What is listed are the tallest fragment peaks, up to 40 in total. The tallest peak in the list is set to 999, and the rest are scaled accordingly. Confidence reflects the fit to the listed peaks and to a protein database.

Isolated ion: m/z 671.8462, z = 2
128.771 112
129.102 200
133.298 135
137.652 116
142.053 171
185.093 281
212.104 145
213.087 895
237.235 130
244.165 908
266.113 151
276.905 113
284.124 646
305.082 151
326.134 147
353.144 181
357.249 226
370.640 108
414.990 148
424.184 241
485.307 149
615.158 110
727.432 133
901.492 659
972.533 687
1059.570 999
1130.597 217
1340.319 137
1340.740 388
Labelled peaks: 244.165 -> y2 +PK, 357.249 -> y3 +L, 485.307 -> y4 +Q, 727.432 -> y6 +LE, 901.492 -> y8 +SS, 972.533 -> y9 +A, 1059.570 -> y10 +S, 1130.597 -> y11 +A, 213.087 -> b2 +DP, 284.124 -> b3 +A, 129.102 -> y1-H2O, 266.113 -> b3-H2O, 353.144 -> b4-H2O, 424.184 -> b5-H2O, 185.093 -> a2
Interpretation: DPASASSLEQLPK (confidence 0.99)
Mods: none | Formula: C57H95N15O22 | Calculated mass: 1341.6776 Da | Precursor mass error: +0.2 ppm | Share of listed intensity explained: 76% | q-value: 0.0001 | Order taken from the database: D1-P2, L8-E9, P12-K13

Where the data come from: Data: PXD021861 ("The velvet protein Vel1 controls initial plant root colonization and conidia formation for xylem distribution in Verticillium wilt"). The material is from Verticillium dahliae JR2. Sample conditions: strain: JR2; material: mycelium; medium: potato dextrose medium; time: 72 h growth; extract: GFP-Trap affinity pull-down. Enzyme: trypsin. Instrument: Q Exactive HF. The peak lists were processed by MaxQuant, which moves fragments of known charge to their 1+ m/z.